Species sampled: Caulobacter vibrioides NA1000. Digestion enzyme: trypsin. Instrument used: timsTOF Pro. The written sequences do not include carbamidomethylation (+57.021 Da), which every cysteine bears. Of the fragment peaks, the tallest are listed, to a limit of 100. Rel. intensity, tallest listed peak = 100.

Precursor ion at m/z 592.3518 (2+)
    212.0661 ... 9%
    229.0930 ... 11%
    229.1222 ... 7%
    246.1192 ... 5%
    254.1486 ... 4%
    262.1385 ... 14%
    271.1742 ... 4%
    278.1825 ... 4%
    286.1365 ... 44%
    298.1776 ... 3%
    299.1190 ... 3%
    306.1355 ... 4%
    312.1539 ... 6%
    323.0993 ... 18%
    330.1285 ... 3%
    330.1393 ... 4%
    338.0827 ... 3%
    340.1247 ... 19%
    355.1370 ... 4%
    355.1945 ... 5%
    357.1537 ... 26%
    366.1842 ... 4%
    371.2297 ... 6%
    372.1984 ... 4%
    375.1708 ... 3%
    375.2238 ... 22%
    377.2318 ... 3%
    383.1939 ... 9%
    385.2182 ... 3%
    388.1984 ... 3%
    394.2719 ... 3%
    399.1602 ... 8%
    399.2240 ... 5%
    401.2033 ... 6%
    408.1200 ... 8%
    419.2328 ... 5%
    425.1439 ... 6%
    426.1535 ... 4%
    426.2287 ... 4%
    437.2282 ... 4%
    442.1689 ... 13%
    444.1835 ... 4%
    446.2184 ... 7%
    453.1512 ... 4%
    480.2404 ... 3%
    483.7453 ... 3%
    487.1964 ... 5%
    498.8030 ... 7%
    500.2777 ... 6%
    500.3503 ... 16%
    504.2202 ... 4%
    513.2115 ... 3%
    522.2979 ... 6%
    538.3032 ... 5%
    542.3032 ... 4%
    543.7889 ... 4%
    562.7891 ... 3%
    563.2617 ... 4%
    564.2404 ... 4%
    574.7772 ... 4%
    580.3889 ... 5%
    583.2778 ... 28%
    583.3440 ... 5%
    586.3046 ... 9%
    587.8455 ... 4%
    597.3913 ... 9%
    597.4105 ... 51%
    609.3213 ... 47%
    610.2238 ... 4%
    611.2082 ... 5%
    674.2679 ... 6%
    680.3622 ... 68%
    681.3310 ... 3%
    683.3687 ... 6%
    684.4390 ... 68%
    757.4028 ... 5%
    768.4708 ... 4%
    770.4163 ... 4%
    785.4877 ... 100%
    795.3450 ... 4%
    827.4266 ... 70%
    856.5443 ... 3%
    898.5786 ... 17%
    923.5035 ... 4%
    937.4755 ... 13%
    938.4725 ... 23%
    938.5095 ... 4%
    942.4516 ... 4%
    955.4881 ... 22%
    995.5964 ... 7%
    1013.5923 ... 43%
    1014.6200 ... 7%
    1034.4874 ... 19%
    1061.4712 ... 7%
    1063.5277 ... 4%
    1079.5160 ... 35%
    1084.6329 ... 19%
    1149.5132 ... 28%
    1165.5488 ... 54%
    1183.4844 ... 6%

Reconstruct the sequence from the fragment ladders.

At charge 2+, a precursor m/z of 592.3518 gives a neutral mass of 1182.689 Da.

y series | from C-terminus | start H2O + H+ (19.018):
y ion 500.3503: +481.3325 = an unresolved gap
y ion 597.4105: +97.0602 = P
y ion 684.4390: +87.0285 = S
y ion 785.4877: +101.0487 = T
y ion 898.5786: +113.0909 = L/I
y ion 1013.5923: +115.0137 = D
y ion 1084.6329: +71.0406 = A
Delta (MH+ - last y): 99.06 = V

b ladder as read from the N-terminus, with a proton (1.007) as the base:
b ion 286.1365: +285.1292 = a mass that would fit E + R, or V + W
b ion 399.2240: +113.0875 = L/I
b ion 500.2777: +101.0537 = T

Combined: VADLTSP(481.3325 Da). These steps give only the mass of each gap. Read L as L or I.

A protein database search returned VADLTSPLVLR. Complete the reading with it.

- LVLR: calculated 481.338, observed 481.3325
Total: 1182.697 Da calculated, 1182.689 Da from the precursor.

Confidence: confident, 99%
Assignments: [(785.49, "y(7)"), (684.44, "y(6)"), (597.41, "y(5)"), (286.14, "b(3)"), (1013.59, "y(9)"), (1084.63, "y(10)"), (898.58, "y(8)"), (500.35, "y(4)"), (995.60, "y(9)-18"), (401.20, "internal ADLT"), (500.28, "b(5)"), (371.23, "a(4)"), (580.39, "y(5)-17"), (583.34, "precursor-18^2"), (399.22, "b(4)"), (271.17, "y(2)-17"), (768.47, "y(7)-17"), (298.18, "internal SPL")]